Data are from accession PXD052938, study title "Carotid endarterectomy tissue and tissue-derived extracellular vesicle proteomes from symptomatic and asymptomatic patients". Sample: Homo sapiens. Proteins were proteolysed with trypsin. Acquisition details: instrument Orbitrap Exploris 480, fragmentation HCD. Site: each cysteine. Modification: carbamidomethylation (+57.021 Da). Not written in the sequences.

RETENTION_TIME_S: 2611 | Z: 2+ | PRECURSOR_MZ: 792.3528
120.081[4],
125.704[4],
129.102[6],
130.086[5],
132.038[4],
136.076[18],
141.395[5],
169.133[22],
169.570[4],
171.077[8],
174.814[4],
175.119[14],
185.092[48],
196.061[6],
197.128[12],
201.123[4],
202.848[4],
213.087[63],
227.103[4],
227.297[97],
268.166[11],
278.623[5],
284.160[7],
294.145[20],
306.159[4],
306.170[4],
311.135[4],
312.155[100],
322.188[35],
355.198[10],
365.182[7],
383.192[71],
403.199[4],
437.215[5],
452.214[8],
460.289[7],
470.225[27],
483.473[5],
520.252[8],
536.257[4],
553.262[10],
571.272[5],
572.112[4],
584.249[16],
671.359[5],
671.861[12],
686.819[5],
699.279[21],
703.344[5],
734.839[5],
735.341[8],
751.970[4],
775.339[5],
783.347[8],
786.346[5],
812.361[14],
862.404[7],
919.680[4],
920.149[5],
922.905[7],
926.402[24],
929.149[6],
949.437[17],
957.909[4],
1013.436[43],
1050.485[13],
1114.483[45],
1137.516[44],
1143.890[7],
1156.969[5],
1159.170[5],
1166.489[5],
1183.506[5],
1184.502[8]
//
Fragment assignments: y1 +R (175.119); y2 +F (322.188); y3 +D (437.215); y4 +M(ox) (584.249); y5 +D (699.279); y6 +L (812.361); y7 +N (926.402); y8 +S (1013.436); y9 +T (1114.483); y13(2+) (734.839); b2 +DP (213.087); b3 +V (312.155); b4 +A (383.192); b5 +S (470.225); b6 +T (571.272); y4-64 (520.252); y7-64 (862.404); y8-64 (949.437); y9-64 (1050.485); y10-64 (1137.516); y10-18 (1183.506); b3-18 (294.145); b4-18 (365.182); b5-18 (452.214); b6-18 (553.262); a2 (185.092); a3 (284.160); a4 (355.198); p-18(2+) (783.347); int(PV-28) (169.133); int(PV) (197.128); int(PVA) (268.166); imm F (120.081); y13(2+)+i (735.341)
Possible peptides:
  DPVASTSNLDM(ox)DFR (confidence 0.99)
Modified residues: oxidation on M11
Elemental formula: C65H102N18O26S
Calculated mass: 1582.6933 Da
Bond coverage: 13 of 13
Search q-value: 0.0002
Organism: Homo sapiens
Observed mass: 1582.691 Da
Stretches of unproven order: none